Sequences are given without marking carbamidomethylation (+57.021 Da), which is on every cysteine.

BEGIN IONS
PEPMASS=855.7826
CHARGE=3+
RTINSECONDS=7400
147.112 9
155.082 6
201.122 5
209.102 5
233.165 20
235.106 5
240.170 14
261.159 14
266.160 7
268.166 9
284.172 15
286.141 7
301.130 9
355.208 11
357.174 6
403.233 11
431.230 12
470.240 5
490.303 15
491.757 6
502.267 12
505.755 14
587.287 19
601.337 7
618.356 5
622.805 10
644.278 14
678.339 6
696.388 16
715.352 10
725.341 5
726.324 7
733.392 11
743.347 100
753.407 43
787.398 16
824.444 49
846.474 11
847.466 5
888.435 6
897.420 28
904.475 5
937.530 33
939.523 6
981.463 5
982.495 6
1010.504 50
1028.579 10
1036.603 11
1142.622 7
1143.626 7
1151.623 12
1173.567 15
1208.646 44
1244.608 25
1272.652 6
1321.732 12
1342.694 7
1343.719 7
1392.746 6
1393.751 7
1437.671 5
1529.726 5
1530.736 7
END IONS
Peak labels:
147.112 y1
155.082 internal-PG
209.102 internal-AH
235.106 internal-YA
266.160 y2-H2O
268.166 internal-PGI
284.172 y2
286.141 internal-IGD
301.130 b2
355.208 y3
357.174 internal-AIGD
431.230 internal-PGIY
502.267 internal-PGIYA
505.755 b9 2+
587.287 b10 2+
622.805 b11 2+
644.278 b5
696.388 y6
715.352 a6
725.341 b6-H2O
726.324 b6-NH3
743.347 b6
753.407 y7
824.444 y8
897.420 b8
937.530 y9
1010.504 b9
1036.603 y10
1151.623 y11
1173.567 b10
1208.646 y12
1244.608 b11
1321.732 y13
1529.726 b14
1530.736 b14 isotope
Rank 1: HYQTNVPGIYAIGDVIAGPMLAHK
Posterior probability: 0.99
Theoretical neutral mass: 2564.3210 Da
Error: +2.0 ppm
Share of listed intensity explained: 73%
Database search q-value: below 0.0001
Neutral mass: 2564.326 Da
Order taken from the database: H1-Y2, Q3-N5, P7-G8, P19-L21

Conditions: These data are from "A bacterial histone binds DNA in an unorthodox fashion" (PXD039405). Conditions of this sample: organism: Bdellovibrio bacteriovorus; material: cells; extract: whole cell extract; method: Q Exactive, HCD, 120 min gradient. Digestion enzyme: trypsin. Ion dissociation was performed by HCD.